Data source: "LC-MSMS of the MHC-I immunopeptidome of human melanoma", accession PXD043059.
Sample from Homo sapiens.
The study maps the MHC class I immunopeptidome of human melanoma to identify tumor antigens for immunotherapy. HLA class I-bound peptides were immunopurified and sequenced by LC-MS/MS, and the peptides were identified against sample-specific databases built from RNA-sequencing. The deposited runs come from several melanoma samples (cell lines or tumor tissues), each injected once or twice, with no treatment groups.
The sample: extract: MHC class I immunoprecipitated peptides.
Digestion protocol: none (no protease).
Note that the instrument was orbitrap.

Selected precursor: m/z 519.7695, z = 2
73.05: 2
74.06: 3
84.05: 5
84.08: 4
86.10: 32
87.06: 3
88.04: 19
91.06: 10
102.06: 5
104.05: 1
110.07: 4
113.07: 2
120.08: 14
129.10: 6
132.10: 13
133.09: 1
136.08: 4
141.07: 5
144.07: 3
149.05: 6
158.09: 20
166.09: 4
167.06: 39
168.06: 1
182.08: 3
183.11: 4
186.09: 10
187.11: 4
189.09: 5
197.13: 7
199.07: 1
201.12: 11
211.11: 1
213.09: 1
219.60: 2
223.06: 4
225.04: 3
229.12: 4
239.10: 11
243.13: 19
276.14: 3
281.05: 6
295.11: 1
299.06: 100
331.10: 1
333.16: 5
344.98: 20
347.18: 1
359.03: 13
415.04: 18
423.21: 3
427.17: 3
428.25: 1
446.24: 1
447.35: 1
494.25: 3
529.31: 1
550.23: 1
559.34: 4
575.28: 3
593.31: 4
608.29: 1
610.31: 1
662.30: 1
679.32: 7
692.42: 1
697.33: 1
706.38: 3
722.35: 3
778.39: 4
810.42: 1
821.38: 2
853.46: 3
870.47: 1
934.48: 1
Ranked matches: {"NAFM(ox)KAVEL": 0.99}
Formula: C46H75N11O14S; Matched intensity: 30%; Bond coverage: 7 of 8; Order not shown by the fragments: N1-A2
Marked peaks: 132.10 = y1 | 559.34 = y5 | 706.38 = y6 | 853.46 = y7 | 186.09 = b2 | 333.16 = b3 | 608.29 = b5 | 679.32 = b6 | 778.39 = b7 | 243.13 = y2-18 | 662.30 = b6-17 | 87.06 = a1 | 158.09 = a2 | 347.18 = internal M(ox)KA | 423.21 = internal FM(ox)K | 428.25 = internal KAVE | 84.05 = Imm-E-18 | 84.08 = Imm-K-17 | 86.10 = Imm-L/I | 102.06 = Imm-E | 104.05 = Imm-M | 120.08 = Imm-F